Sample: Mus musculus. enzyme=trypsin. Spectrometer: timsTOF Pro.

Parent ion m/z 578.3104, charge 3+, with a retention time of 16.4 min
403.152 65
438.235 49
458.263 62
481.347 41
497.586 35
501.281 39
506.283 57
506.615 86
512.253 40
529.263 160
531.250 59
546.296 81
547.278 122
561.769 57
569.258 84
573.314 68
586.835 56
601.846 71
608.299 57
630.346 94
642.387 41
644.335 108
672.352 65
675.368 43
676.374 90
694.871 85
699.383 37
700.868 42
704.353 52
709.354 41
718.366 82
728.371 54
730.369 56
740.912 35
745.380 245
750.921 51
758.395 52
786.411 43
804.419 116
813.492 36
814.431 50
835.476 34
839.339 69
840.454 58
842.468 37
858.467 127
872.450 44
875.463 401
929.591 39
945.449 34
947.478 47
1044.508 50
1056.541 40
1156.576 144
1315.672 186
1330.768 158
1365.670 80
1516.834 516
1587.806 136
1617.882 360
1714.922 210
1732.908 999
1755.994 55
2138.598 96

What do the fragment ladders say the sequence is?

Precursor: m/z 578.3104; charge: 3+; neutral mass: 1731.909 Da.

y-ion ladder, read starting at the C-terminus, from H2O plus a proton (19.018):
y? 547.278: +528.260 = a stretch that the mass alone does not identify
y? 675.368: +128.090 = K
y? 804.419: +129.051 = E
y? 875.463: +71.044 = A
y? 1330.768: +455.305 = a stretch that the mass alone does not identify
y? 1516.834: +186.066 = a gap that fits W, or A + D, or E + G (order open)
y? 1617.882: +101.048 = T
MH+ exceeds the last y ion by 115.03, corresponding to D

The b ions, taken from the N-terminus, build up from a proton (1.007):
b? 403.152: +402.145 = a stretch that the mass alone does not identify
b? 531.250: +128.098 = K
b? 644.335: +113.085 = L/I
b? 745.380: +101.045 = T
b? 858.467: +113.087 = L/I
b? 1315.672: +457.205 = a stretch that the mass alone does not identify
End of the b ladder to MH+ - H2O: 399.23 = a stretch that the mass alone does not identify

Between the cleavages of b 1315.672 and y 547.278, by the precursor mass: 129.03 = E

These singly charged ions give only part of the sequence: DT<gap 186.066>KLTLAEKE<gap 399.23>. Read L as L or I.

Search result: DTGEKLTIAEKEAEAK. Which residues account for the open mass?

GE accounts for the 186.066 gap (calc. 186.064).
AEAK accounts for the 399.23 gap (calc. 399.212).
Its calculated mass is 1731.889 Da, and the precursor gives 1731.909.

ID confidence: near certain, 99%
Fragment ions:
mz,ion
403.152,b4
438.235,y8^2+
506.283,y14^3+
506.615,y14^3+ isotope
529.263,y5-H2O
531.250,b5
547.278,y5
601.846,y11^2+
644.335,b6
675.368,y6
745.380,b7
758.395,b14^2+
786.411,y7-H2O
804.419,y7
840.454,b8-H2O
858.467,b8
875.463,y8
1315.672,b12
1330.768,y12
1516.834,y14
1617.882,y15
1732.908,precursor